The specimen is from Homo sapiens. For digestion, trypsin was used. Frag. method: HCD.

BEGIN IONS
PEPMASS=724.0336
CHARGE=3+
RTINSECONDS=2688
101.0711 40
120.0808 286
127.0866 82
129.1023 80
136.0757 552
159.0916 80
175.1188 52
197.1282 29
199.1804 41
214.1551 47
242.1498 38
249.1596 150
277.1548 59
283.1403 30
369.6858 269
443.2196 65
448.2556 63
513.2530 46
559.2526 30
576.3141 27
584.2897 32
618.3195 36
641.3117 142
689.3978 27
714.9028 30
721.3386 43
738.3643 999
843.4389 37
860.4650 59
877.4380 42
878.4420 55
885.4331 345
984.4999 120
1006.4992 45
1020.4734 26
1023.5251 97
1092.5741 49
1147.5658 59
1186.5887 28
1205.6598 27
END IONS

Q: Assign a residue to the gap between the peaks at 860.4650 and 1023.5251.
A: The peaks are 163.0601 apart, matching tyrosine (Y) with residue mass 163.0633.

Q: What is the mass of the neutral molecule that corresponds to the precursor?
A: 2169.079 Da, found by subtracting 1.00728 from the m/z and multiplying the difference by 3.

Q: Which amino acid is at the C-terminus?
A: R = arginine.

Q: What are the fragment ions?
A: 175.1188 -> y1; 513.2530 -> y4; 584.2897 -> y5; 641.3117 -> y6; 738.3643 -> y7; 369.6858 -> y7(2+); 885.4331 -> y8; 443.2196 -> y8(2+); 984.4999 -> y9; 1147.5658 -> y10; 448.2556 -> b3; 576.3141 -> b4; 689.3978 -> b5; 860.4650 -> b8; 1023.5251 -> b9; 1186.5887 -> b10; 721.3386 -> y7-NH3; 843.4389 -> b8-NH3; 1006.4992 -> b9-NH3; 214.1551 -> int. QL-CO; 242.1498 -> int. QL; 101.0711 -> Q immonium; 120.0808 -> F immonium; 136.0757 -> Y immonium

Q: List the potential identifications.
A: [+43.0058]-YIKQLGGGYYVFPGASHNR, probability 99%

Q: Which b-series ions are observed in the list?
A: b3, b4, b5, b8, b9 and b10.

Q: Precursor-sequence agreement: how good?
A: Referenced to the computed m/z of 724.0325, the error is +1.6 ppm.